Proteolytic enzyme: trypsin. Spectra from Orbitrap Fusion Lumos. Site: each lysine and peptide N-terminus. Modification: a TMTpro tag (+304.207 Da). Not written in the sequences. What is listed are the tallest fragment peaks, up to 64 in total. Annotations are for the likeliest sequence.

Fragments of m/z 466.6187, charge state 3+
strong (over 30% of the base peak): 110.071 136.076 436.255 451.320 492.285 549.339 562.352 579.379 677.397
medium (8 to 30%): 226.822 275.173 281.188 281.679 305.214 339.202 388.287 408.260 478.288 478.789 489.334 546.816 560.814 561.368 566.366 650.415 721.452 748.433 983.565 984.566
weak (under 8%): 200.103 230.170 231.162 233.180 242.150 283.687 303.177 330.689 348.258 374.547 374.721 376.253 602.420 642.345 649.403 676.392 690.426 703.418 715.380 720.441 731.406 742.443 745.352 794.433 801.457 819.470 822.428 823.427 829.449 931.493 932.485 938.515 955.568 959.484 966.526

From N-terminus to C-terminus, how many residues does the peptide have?
Its length is 7 residues.

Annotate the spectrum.
| m/z | ion |
|---|---|
| 200.103 | internal QA |
| 242.150 | internal LQ |
| 281.679 | y2-NH3(2+) |
| 305.214 | intact tag |
| 408.260 | a1 |
| 436.255 | b1 |
| 451.320 | y1 |
| 549.339 | b2 |
| 561.368 | y2-H2O |
| 562.352 | y2-NH3 |
| 579.379 | y2 |
| 649.403 | a3 |
| 650.415 | y3 |
| 677.397 | b3 |
| 720.441 | a4 |
| 721.452 | y4 |
| 731.406 | b4-NH3 |
| 748.433 | b4 |
| 801.457 | b5-H2O |
| 819.470 | b5 |

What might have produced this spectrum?
MLQAAQK
Match probability: 0.99

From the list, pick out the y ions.
y1, y2, y3 and y4.

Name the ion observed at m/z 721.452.
Peak m/z 721.452 -> y4: the last 4 residues (AAQK), charge 1+.

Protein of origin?
Imidazolonepropionase (hutI, Q6MJP9), residues 173 to 179.

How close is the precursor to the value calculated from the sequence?
Compared with the calculated m/z (466.6192), the error amounts to -1.1 ppm.